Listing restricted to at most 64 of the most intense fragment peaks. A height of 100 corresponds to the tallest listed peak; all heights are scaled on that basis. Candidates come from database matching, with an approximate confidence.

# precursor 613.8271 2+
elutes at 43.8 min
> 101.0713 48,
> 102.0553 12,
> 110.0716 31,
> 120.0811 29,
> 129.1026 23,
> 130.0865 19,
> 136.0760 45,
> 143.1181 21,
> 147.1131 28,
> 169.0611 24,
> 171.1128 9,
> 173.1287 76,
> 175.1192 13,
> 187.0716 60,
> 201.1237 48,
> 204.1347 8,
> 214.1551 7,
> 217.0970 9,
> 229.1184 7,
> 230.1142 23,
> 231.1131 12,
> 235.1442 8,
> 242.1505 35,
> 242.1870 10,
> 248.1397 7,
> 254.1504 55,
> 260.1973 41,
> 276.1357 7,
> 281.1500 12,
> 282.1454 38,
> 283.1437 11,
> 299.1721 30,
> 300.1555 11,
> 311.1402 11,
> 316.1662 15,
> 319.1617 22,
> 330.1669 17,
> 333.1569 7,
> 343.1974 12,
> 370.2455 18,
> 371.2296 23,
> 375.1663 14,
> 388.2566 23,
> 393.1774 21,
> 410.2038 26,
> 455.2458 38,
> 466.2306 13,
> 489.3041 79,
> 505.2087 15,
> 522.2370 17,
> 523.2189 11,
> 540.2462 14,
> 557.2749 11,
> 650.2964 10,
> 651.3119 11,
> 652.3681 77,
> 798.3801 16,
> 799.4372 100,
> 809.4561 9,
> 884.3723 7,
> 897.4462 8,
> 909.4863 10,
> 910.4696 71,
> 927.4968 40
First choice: Q(deam)GIQFYTQLK - secure
PTMs: deamidation on Q1 | Monoisotopic mass: 1225.6343 Da | Share of listed intensity explained: 71% | Bond coverage: 8 of 9 | Protein match: Methylmalonate-semialdehyde/malonate-semialdehyde dehydrogenase [acylating], mitochondrial (ALDH6A1, Q02252) | Protein positions: 501-510 | Species: Homo sapiens | Residues whose order the peaks leave open: Q1-G2
Annotation: 147.1131 = y(1) | 260.1973 = y(2) | 388.2566 = y(3) | 489.3041 = y(4) | 652.3681 = y(5) | 799.4372 = y(6) | 927.4968 = y(7) | 187.0716 = b(2) | 300.1555 = b(3) | 129.1026 = y(1)-H2O | 130.0865 = y(1)-NH3 | 242.1870 = y(2)-H2O | 370.2455 = y(3)-H2O | 371.2296 = y(3)-NH3 | 909.4863 = y(7)-H2O | 910.4696 = y(7)-NH3 | 455.2458 = y(7)-H2O 2+ | 169.0611 = b(2)-H2O | 282.1454 = b(3)-H2O | 410.2038 = b(4)-H2O | 557.2749 = b(5)-H2O | 102.0553 = a(1) | 143.1181 = internal GI-CO | 171.1128 = internal GI | 214.1551 = internal IQ-CO | 230.1142 = internal TQ | 242.1505 = internal IQ | 248.1397 = internal QF-CO | 276.1357 = internal QF | 283.1437 = internal FY-CO | 299.1721 = internal GIQ | 311.1402 = internal FY | 343.1974 = internal TQL | 375.1663 = internal YTQ-H2O | 393.1774 = internal YTQ | 540.2462 = internal QFYT | 101.0713 = imm(Q) | 120.0811 = imm(F) | 136.0760 = imm(Y)

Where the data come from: Source organism: Homo sapiens. The sample: clinical group: histologically normal; time: adult; material: kidney; extract: basic reversed-phase peptide fractionation; method: basic reversed-phase fractionation, LTQ Orbitrap Velos; fraction: 23. The peptides result from digestion with trypsin. The method of fragmentation was HCD.